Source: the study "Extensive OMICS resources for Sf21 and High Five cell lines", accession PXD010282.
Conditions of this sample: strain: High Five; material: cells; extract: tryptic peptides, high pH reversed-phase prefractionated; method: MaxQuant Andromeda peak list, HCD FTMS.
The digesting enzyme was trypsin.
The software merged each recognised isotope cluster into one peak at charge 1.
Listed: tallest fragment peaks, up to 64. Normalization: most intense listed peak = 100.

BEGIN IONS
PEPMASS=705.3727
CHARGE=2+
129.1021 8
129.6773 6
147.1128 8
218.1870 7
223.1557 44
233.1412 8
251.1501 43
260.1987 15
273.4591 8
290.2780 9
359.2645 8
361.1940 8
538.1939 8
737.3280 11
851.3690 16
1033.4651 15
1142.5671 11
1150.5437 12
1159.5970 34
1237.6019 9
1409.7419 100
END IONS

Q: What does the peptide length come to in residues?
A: The peptide has 12 residues.

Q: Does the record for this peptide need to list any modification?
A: None to report.

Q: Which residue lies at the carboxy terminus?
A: Lysine, written K.

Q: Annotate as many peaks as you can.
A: {"147.1128": "y1 +K", "260.1987": "y2 +L", "359.2645": "y3 +V", "1159.5970": "y10", "251.1501": "b2 +HL", "737.3280": "b6", "851.3690": "b7 +N", "1150.5437": "b10 +VTV", "129.1021": "y1-H2O", "1142.5671": "y10-NH3", "233.1412": "b2-H2O", "361.1940": "b3-H2O", "1033.4651": "b9-H2O", "223.1557": "a2", "1409.7419": "parent"}

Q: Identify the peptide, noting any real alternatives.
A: HLQENDNVTVLK (very strong)

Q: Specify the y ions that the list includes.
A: y1, y2, y3 and y10.